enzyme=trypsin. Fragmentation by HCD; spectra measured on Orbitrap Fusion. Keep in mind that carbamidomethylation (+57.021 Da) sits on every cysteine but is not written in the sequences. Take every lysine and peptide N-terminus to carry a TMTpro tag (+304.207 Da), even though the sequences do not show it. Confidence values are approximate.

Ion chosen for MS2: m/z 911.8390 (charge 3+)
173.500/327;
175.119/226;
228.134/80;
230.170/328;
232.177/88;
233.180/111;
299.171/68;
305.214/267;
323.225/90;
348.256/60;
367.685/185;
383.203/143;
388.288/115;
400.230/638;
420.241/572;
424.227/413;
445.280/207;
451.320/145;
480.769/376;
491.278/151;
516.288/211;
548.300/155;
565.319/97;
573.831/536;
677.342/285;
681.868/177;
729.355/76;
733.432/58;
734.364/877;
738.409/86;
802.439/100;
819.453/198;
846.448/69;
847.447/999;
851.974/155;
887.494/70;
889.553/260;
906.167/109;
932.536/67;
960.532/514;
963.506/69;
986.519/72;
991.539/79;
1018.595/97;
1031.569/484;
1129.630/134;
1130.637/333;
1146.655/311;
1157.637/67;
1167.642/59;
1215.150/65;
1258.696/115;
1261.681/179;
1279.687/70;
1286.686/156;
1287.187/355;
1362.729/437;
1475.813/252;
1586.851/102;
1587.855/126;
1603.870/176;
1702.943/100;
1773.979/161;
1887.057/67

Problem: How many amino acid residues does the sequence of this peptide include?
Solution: It has 20 residues.

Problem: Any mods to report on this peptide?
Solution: None.

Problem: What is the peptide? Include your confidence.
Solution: DAGEGLLAVQITDQEGKPQR
Conf.: 99%

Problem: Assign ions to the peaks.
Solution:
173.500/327 unknown;
175.119/226 y1;
228.134/80 internal VQ;
230.170/328 unknown;
232.177/88 unknown;
233.180/111 unknown;
299.171/68 internal AVQ;
305.214/267 tag ion;
323.225/90 unknown;
348.256/60 unknown;
367.685/185 unknown;
383.203/143 y3-NH3;
388.288/115 unknown;
400.230/638 y3;
420.241/572 b1;
424.227/413 unknown;
445.280/207 y5++;
451.320/145 unknown;
480.769/376 unknown;
491.278/151 b2;
516.288/211 unknown;
548.300/155 b3;
565.319/97 y7-NH3++;
573.831/536 y7++;
677.342/285 b4;
681.868/177 y9++;
729.355/76 unknown;
733.432/58 unknown;
734.364/877 b5;
738.409/86 y10++;
802.439/100 y11++;
819.453/198 a6;
846.448/69 unknown;
847.447/999 b6;
851.974/155 y12++;
887.494/70 y13++;
889.553/260 y5;
906.167/109 parent-NH3+++;
932.536/67 a7;
960.532/514 b7;
963.506/69 unknown;
986.519/72 unknown;
991.539/79 unknown;
1018.595/97 y6;
1031.569/484 b8;
1129.630/134 y7-NH3;
1130.637/333 b9;
1146.655/311 y7;
1157.637/67 y19++;
1167.642/59 b17++;
1215.150/65 unknown;
1258.696/115 b10;
1261.681/179 y8;
1279.687/70 unknown;
1286.686/156 unknown;
1287.187/355 unknown;
1362.729/437 y9;
1475.813/252 y10;
1586.851/102 y11-NH3;
1587.855/126 b13;
1603.870/176 y11;
1702.943/100 y12;
1773.979/161 y13;
1887.057/67 y14